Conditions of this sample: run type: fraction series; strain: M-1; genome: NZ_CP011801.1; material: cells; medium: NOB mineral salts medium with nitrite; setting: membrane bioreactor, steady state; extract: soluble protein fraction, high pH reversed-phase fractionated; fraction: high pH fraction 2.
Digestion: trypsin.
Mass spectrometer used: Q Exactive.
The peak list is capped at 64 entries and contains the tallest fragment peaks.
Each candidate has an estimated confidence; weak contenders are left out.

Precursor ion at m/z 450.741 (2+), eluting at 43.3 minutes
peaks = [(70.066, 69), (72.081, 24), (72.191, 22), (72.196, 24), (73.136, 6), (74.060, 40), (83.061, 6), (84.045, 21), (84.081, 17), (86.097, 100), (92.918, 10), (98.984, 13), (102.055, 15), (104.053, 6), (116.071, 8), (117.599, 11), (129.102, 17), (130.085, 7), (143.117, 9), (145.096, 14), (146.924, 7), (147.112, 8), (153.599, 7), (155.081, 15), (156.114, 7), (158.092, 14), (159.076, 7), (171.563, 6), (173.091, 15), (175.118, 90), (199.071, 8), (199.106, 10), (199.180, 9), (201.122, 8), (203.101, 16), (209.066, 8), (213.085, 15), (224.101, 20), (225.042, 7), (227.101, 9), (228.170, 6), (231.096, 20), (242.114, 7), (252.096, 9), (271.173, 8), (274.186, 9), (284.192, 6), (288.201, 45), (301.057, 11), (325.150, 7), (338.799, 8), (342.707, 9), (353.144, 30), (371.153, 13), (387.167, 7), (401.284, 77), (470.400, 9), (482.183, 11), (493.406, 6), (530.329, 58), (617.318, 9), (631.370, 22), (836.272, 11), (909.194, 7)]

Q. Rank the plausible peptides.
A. [-17.0265]-QSATEIIR, 99%

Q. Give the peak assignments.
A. 86.097 [L/I immonium], 175.118 [y1], 401.284 [y3], 530.329 [y4], 288.201 [y2], 74.060 [T immonium], 353.144 [b4-H2O], 631.370 [y5], 84.045 [a1], 231.096 [TE internal], 203.101 [TE-CO internal], 173.091 [AT internal], 102.055 [E immonium], 213.085 [TE-H2O internal], 155.081 [AT-H2O internal], 145.096 [AT-CO internal], 158.092 [y1-NH3], 371.153 [b4], 482.183 [b5-H2O], 342.707 [y6-H2O 2+], 252.096 [b3-H2O], 199.071 [b2], 271.173 [y2-NH3], 159.076 [SA internal], 242.114 [a3]